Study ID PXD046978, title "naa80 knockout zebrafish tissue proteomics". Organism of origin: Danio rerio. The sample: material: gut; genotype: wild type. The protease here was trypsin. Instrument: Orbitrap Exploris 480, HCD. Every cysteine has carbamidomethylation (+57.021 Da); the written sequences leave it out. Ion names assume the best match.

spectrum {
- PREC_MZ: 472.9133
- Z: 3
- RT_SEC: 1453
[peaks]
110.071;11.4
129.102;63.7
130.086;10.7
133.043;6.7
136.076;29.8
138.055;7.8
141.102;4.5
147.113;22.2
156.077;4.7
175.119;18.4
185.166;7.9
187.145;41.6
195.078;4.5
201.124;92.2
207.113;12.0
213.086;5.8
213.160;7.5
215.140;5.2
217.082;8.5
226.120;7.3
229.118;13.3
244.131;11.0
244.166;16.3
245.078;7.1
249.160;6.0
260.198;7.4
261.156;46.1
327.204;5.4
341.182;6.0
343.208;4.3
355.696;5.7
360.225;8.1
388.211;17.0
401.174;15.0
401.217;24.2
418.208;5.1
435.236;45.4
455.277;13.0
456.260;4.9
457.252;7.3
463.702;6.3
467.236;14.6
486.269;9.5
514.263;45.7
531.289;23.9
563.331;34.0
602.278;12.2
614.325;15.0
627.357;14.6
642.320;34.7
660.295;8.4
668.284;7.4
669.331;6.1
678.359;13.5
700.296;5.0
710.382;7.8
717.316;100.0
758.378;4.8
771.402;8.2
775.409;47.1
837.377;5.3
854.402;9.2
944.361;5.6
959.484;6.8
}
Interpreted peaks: 175.119 (y1 +R), 435.236 (y3 +PY), 563.331 (y4 +K), 678.359 (y5 +D), 775.409 (y6 +P), 388.211 (y6++), 514.263 (b4), 642.320 (b5 +Q), 854.402 (b7 +PD), 418.208 (y3-NH3), 758.378 (y6-NH3), 837.377 (b7-NH3), 486.269 (a4), 614.325 (a5), 467.236 (p-NH3+++), 341.182 (internal-PDK), 136.076 (immonium Y)
Likeliest peptide: RDELQPDKPYR
Match confidence: 99%
Mods: none; Monoisotopic mass: 1415.7157 Da; Precursor error: +1.7 ppm; Share of listed intensity explained: 33%; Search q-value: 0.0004; Neutral mass: 1415.718 Da; Specificity: one end was not made by the enzyme; Stretches of unproven order: R1-L4, P9-Y10